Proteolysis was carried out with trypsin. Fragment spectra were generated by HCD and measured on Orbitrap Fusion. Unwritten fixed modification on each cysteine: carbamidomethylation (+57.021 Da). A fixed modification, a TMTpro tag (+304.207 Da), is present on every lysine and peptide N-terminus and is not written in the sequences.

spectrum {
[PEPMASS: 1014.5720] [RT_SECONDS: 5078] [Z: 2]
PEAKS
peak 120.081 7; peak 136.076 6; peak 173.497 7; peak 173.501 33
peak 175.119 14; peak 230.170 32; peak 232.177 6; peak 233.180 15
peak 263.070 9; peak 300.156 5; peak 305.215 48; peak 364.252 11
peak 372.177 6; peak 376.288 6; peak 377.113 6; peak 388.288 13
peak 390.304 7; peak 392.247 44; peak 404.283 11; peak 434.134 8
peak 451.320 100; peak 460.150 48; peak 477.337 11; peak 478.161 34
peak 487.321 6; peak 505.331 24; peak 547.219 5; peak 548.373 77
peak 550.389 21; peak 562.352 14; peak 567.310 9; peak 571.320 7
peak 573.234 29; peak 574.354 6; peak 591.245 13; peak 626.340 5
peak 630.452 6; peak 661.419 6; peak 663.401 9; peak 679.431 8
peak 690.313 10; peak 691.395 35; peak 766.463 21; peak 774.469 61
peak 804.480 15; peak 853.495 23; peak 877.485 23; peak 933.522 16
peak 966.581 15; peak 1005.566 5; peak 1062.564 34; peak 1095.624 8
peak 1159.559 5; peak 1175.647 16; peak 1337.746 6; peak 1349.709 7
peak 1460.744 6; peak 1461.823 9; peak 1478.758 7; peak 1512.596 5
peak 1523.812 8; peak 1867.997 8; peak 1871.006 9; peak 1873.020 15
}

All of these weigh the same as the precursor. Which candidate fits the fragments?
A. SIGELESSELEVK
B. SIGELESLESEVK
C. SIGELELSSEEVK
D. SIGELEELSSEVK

Chosen: D (SIGELEELSSEVK).

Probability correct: 99%
Fragment matches: y1+ 451.320; y2+ 550.389; y3+ 679.431; y4+ 766.463; y5+ 853.495; y6+ 966.581; y7+ 1095.624; y9+ 1337.746; y11+ 1523.812; b1+ 392.247; b2+ 505.331; b3+ 562.352; b4+ 691.395; b5+ 804.480; b6+ 933.522; b7+ 1062.564; b8+ 1175.647; b10+ 1349.709; b11+ 1478.758; y3-H2O+ 661.419; b2-H2O+ 487.321; b11-H2O+ 1460.744; a1+ 364.252; a2+ 477.337; a4+ 663.401; precursor-H2O++ 1005.566; internal-IGE 300.156; internal-ELE 372.177; whole tag 305.215